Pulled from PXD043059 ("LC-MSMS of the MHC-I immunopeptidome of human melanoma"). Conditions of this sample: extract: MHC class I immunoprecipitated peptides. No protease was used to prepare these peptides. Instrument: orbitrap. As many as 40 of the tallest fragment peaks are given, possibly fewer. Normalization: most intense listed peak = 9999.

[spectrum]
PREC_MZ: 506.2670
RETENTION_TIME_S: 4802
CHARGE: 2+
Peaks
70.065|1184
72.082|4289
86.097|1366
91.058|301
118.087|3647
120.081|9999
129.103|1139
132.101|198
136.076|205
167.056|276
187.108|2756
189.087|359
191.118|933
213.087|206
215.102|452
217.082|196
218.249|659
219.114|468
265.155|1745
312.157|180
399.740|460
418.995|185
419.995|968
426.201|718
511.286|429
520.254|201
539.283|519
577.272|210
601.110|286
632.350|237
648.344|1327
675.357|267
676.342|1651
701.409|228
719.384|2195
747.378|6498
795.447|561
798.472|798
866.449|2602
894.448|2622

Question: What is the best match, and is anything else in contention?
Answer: DTFRGVAFV - 0.99

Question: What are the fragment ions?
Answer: immonium F = 120.081; b7 = 747.378; immonium V = 72.082; y1 = 118.087; b8 = 894.448; a8 = 866.449; a7 = 719.384; y2 = 265.155; b6 = 676.342; a6 = 648.344; int AF-CO = 191.118; y7 = 795.447; int AF = 219.114; a2 = 189.087; b5 = 577.272; b4 = 520.254; b2 = 217.082

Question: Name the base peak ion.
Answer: At m/z 120.081 the ion is immonium F, which denotes the immonium ion of phenylalanine.

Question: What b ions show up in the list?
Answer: b2, b4, b5, b6, b7 and b8.

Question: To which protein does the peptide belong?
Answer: Phosphoribosylformylglycinamidine synthase (PFAS, O15067), residues 1106 to 1114.